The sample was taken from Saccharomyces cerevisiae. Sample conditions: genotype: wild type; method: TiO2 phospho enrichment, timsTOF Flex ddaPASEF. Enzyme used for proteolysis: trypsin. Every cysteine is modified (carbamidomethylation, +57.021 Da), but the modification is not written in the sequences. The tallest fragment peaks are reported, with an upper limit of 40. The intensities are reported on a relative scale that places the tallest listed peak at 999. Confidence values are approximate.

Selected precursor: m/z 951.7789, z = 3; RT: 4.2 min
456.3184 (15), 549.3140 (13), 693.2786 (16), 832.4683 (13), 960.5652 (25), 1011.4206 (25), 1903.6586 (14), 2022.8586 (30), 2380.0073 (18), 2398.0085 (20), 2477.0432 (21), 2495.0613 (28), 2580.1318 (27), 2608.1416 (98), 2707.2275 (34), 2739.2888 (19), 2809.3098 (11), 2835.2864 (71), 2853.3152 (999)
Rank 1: DEYERHNSYTCEATHKTSTSPIVK, probability 90%
Mass error: +4.0 ppm; Share of listed intensity explained: 90%; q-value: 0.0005; Order not fixed by the main ion series: D1-R5, H6-T14, T17-S20
Interpreted peaks:
456.3184: y4
549.3140: y10++
693.2786: b5
832.4683: y8
960.5652: y9
1011.4206: b16++
2380.0073: b20-H2O
2398.0085: b20
2477.0432: b21-H2O
2495.0613: b21
2580.1318: a22
2608.1416: b22
2707.2275: b23
2853.3152: prec